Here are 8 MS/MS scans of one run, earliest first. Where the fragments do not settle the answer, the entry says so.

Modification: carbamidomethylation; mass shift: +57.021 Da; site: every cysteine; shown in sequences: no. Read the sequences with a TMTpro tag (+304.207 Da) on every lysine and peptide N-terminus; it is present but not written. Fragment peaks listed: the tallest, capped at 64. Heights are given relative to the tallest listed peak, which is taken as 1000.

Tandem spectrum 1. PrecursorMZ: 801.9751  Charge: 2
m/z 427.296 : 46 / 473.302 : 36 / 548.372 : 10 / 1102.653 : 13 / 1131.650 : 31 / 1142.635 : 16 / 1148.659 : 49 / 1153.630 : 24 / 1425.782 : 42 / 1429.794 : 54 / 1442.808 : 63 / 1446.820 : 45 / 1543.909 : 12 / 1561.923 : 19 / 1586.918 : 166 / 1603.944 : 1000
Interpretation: RQEIVAEK with a sodium ion in place of a proton (+21.982 Da); the site is not settled (prob. 40%); something unlisted (prob. 60%)
Annotation: {"y7": 1142.635}

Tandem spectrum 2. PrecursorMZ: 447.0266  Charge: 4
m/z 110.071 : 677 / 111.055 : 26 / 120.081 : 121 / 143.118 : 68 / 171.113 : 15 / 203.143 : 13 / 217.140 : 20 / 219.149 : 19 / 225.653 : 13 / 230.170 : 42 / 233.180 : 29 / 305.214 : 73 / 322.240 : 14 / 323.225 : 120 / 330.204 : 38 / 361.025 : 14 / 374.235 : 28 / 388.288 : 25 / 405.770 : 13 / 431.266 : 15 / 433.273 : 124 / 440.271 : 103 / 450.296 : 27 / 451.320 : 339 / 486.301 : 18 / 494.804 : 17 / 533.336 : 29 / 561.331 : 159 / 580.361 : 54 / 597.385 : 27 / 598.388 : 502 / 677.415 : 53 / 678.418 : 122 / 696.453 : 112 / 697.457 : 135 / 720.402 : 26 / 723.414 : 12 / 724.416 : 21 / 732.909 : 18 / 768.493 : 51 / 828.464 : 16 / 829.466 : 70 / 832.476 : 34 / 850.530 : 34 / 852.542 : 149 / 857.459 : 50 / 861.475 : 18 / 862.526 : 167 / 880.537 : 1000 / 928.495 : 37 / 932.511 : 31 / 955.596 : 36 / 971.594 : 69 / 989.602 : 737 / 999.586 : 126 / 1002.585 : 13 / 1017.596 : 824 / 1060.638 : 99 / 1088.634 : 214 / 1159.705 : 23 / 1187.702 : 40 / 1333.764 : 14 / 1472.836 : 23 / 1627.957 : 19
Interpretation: KS[Phospho]LVAFK (prob. 60%); KS[Phospho]LAVFK (prob. 15%); something unlisted (prob. 25%)
The peaks leave doubt about the order of one residue pair.
Annotation for the first candidate: {"immonium F": 120.081, "cleaved tag": 305.214, "int. LVAF": 431.266, "y1": 451.320, "y2": 598.388, "y4": 768.493, "a3": 989.602, "b3-H2O": 999.586, "b3": 1017.596, "a5": 1159.705, "b5": 1187.702}

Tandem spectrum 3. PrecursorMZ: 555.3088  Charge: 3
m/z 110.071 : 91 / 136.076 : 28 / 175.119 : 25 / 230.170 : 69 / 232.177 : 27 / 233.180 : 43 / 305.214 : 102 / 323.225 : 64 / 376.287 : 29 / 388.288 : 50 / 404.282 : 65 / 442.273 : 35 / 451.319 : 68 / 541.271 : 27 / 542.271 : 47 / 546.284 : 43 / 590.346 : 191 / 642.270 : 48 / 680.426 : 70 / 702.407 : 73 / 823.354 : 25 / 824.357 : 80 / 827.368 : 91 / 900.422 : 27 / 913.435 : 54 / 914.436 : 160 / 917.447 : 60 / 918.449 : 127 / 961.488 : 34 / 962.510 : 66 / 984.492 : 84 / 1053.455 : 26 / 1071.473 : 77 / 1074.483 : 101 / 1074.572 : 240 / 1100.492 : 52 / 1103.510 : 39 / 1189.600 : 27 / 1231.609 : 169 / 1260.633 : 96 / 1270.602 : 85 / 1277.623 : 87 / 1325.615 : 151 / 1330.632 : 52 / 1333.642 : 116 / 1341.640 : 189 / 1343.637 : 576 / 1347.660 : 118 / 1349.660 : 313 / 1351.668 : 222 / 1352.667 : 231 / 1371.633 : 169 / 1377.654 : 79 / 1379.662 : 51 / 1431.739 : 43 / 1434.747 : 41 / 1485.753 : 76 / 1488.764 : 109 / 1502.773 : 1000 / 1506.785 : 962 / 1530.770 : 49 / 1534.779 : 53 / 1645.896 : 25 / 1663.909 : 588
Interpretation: VADISGDTQK plus a sodium ion in place of a proton (+21.982 Da), site not determined (prob. 40%); something unlisted (prob. 60%)
Annotation: {"cleaved tag": 305.214, "a1": 376.287, "b1": 404.282, "y1": 451.319, "b3": 590.346, "y3": 680.426, "y6": 961.488, "b7": 984.492, "y7": 1074.572, "y8": 1189.600, "y9": 1260.633, "prec": 1663.909}

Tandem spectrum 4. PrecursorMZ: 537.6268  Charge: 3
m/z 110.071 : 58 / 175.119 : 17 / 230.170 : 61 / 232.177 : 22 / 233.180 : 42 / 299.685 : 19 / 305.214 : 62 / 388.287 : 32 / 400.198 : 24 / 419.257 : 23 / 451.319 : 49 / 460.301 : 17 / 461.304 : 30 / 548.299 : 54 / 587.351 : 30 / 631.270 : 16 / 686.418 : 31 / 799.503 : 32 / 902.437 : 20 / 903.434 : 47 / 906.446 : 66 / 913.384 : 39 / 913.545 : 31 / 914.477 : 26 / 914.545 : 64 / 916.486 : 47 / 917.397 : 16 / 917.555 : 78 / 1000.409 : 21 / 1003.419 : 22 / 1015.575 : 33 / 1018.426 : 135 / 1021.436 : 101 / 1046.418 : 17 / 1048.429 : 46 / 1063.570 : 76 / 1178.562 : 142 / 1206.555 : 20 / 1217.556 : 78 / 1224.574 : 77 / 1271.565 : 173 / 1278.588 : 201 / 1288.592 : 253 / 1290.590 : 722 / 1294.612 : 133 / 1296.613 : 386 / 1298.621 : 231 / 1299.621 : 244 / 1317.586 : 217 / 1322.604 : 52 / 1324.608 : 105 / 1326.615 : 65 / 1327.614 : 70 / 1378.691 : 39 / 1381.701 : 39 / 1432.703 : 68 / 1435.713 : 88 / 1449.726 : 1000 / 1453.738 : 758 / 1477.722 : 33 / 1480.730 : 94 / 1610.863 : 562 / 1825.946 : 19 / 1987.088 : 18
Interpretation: no peptide assigned

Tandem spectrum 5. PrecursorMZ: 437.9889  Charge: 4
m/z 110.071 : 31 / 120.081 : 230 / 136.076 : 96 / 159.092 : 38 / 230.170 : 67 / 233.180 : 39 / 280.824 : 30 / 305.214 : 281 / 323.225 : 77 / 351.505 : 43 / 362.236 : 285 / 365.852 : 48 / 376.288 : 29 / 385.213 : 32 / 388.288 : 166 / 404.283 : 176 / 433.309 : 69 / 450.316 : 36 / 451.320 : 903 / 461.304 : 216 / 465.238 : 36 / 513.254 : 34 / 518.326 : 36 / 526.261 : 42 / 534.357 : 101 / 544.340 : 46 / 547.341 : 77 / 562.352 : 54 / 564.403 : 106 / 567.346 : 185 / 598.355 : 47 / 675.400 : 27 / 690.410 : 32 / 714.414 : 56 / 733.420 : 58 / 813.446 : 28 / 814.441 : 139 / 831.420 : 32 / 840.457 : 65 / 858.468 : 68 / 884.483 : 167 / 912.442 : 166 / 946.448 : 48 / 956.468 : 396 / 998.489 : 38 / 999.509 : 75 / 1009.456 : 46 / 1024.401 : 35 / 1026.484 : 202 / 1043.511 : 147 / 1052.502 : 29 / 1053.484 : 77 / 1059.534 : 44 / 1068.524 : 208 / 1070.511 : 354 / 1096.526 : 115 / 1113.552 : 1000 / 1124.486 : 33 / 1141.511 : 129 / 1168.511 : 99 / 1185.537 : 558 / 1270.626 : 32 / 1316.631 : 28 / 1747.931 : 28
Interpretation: GVTQIDNDLK, carrying a calcium ion in place of two protons (+37.947 Da) at an undetermined site (prob. 90%)
Annotation: {"cleaved tag": 305.214, "b1": 362.236, "a2": 433.309, "y1": 451.320, "b2": 461.304, "a3": 534.357, "b3-H2O": 544.340, "b3": 562.352, "y2": 564.403, "b4": 690.410, "y5": 946.448, "b6": 956.468, "b7-H2O": 1052.502, "b7-NH3": 1053.484, "y6": 1059.534, "b7": 1070.511, "b8-NH3": 1168.511, "b8": 1185.537, "y8-H2O": 1270.626}

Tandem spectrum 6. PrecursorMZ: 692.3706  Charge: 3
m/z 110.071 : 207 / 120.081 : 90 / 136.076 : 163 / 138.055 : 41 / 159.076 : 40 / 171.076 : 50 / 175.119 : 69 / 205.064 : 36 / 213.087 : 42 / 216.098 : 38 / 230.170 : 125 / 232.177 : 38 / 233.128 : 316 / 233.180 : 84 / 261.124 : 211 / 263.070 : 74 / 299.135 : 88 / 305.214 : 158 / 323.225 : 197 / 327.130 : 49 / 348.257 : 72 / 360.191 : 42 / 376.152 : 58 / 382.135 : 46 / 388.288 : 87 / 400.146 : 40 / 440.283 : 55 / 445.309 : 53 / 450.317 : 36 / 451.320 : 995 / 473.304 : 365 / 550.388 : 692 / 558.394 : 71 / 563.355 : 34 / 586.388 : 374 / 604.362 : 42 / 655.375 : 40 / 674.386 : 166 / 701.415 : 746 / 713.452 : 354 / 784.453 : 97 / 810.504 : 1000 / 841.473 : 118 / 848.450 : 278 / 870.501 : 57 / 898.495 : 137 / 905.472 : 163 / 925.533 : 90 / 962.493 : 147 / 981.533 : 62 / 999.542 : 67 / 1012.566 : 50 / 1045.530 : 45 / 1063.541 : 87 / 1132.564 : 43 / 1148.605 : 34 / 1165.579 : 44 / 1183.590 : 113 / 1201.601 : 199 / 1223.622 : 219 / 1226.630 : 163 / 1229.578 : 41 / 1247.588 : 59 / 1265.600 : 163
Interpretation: PALDM[Oxidation]GGTSDPYVK (prob. 99%)
PTMs: oxidation on M5; Precursor mass error: -0.1 ppm; Peptide ends: one end was not made by the enzyme
Annotation: {"immonium Y": 136.076, "int. GT": 159.076, "int. M[Oxidation]G": 205.064, "int. DP": 213.087, "int. GGT": 216.098, "int. PY-CO": 233.128, "int. PY": 261.124, "int. DM[Oxidation]": 263.070, "cleaved tag": 305.214, "int. PYV": 360.191, "int. LDM[Oxidation]": 376.152, "a2": 445.309, "y1": 451.320, "b2": 473.304, "y2": 550.388, "a3": 558.394, "b3": 586.388, "b4": 701.415, "y3": 713.452, "b5-CH4SO": 784.453, "y4": 810.504, "b6-CH4SO": 841.473, "b5": 848.450, "b7-CH4SO": 898.495, "b6": 905.472, "y5": 925.533, "b7": 962.493, "b8-CH4SO": 999.542, "y6": 1012.566, "b8-H2O": 1045.530, "b8": 1063.541, "b9-H2O": 1132.564, "b10-CH4SO": 1201.601, "b10-H2O": 1247.588, "b10": 1265.600}

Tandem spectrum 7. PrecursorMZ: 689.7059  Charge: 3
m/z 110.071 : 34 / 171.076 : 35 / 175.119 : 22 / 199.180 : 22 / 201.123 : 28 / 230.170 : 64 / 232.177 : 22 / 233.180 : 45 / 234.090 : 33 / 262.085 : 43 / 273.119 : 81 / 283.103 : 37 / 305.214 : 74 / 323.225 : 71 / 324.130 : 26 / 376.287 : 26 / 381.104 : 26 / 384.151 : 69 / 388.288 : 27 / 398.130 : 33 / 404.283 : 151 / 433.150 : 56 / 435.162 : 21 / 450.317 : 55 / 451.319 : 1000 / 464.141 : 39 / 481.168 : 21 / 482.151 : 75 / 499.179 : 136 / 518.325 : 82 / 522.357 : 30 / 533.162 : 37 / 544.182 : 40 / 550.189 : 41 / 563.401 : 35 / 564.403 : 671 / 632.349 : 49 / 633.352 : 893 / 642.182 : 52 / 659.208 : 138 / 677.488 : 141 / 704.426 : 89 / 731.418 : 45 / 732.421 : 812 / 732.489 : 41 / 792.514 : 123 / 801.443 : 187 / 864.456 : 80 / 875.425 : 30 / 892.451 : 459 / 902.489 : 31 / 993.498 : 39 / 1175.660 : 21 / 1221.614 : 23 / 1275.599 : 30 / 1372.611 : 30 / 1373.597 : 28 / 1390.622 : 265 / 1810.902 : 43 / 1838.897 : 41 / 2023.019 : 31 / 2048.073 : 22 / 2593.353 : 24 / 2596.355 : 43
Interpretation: VNDVCTN[Ammonia-loss]GQDLIK (prob. 50%); VNDVCTNGQ[Ammonia-loss]DLIK (prob. 25%); something unlisted (prob. 25%)
The peaks do not settle the modification site.
Annotation for the first candidate: {"int. CT-CO": 234.090, "int. CT": 262.085, "int. N[Ammonia-loss]GQ": 283.103, "cleaved tag": 305.214, "a1": 376.287, "int. TN[Ammonia-loss]GQ": 384.151, "int. N[Ammonia-loss]GQD": 398.130, "b1": 404.283, "y1": 451.319, "b2": 518.325, "y2": 564.403, "b3": 633.352, "y3": 677.488, "a4": 704.426, "b4": 732.421, "y4": 792.514, "a5": 864.456, "b5-NH3": 875.425, "b5": 892.451, "b6": 993.498, "y8": 1175.660, "b9": 1275.599, "b10-H2O": 1372.611, "b10-NH3": 1373.597, "b10": 1390.622}

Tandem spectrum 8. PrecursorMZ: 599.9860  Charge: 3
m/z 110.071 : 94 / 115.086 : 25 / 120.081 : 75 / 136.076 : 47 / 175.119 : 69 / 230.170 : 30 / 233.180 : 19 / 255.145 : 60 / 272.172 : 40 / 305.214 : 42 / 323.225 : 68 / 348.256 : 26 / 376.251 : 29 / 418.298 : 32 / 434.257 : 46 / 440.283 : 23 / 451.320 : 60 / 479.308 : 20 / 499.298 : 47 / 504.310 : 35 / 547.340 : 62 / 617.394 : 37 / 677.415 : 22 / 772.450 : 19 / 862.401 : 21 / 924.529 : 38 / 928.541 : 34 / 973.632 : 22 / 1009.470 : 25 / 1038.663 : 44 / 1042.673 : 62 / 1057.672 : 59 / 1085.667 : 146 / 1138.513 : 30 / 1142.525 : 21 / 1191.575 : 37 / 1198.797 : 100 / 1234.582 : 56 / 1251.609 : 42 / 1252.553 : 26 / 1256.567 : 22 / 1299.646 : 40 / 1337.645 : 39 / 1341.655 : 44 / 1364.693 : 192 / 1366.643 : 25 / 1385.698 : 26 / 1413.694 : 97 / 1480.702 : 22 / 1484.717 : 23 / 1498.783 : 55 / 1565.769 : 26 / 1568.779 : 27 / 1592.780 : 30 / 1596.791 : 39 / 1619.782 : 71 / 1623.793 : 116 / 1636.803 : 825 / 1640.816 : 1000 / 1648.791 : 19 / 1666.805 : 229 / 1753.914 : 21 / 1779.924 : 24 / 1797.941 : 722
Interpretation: no confident match

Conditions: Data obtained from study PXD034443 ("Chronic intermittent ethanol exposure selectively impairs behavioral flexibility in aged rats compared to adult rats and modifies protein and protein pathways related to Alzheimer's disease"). Source species: Rattus norvegicus. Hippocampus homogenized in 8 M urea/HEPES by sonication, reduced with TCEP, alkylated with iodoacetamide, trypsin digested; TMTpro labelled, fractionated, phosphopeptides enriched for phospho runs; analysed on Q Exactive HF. Conditions of this sample: material: hippocampus; time: aged (70 weeks old at start); tmt mix: ethanol gavage and water gavage rats; fraction: 23. Digestion protease: trypsin. Instrument of acquisition: Q Exactive HF.